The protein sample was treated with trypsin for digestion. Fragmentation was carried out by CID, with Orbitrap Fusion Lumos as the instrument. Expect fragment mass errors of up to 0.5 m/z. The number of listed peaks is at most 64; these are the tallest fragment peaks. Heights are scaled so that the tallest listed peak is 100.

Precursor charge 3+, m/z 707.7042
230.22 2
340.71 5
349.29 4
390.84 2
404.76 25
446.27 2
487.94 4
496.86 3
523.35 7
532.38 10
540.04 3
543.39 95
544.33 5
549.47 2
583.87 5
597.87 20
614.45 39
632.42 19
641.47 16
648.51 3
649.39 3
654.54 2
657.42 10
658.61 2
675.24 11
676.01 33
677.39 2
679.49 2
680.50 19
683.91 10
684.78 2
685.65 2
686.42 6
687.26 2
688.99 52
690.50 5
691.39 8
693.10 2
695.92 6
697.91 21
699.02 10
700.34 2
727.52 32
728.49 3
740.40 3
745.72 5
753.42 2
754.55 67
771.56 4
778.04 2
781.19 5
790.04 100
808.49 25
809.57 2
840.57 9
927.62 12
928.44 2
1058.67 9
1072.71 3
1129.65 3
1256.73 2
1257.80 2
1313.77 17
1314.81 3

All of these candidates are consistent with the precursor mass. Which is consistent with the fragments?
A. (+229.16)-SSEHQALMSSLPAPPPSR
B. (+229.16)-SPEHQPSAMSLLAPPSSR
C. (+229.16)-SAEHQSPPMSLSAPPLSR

Chosen: B ((+229.16)-SPEHQPSAMSLLAPPSSR).

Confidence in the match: firm, 99%
Explained peaks:
| m/z | ion |
|---|---|
| 349.29 | y3 |
| 446.27 | y4 |
| 614.45 | y6 |
| 727.52 | y7 |
| 840.57 | y8 |
| 927.62 | y9 |
| 1058.67 | y10 |
| 1129.65 | y11 |
| 1313.77 | y13 |
| 657.42 | y13++ |
| 680.50 | b4 |
| 340.71 | b4++ |
| 808.49 | b5 |
| 404.76 | b5++ |
| 496.86 | b7++ |
| 532.38 | b8++ |
| 597.87 | b9++ |
| 641.47 | b10++ |
| 697.91 | b11++ |
| 754.55 | b12++ |
| 648.51 | y13-H2O++ |
| 632.42 | b10-H2O++ |
| 688.99 | b11-H2O++ |
| 543.39 | y5 or b3 |
| 790.04 | y15++ or b13++ |
| 728.49 | y7 M+1 |
| 809.57 | b5 M+1 |
| 928.44 | y9 M+1 |
| 1314.81 | y13 M+1 |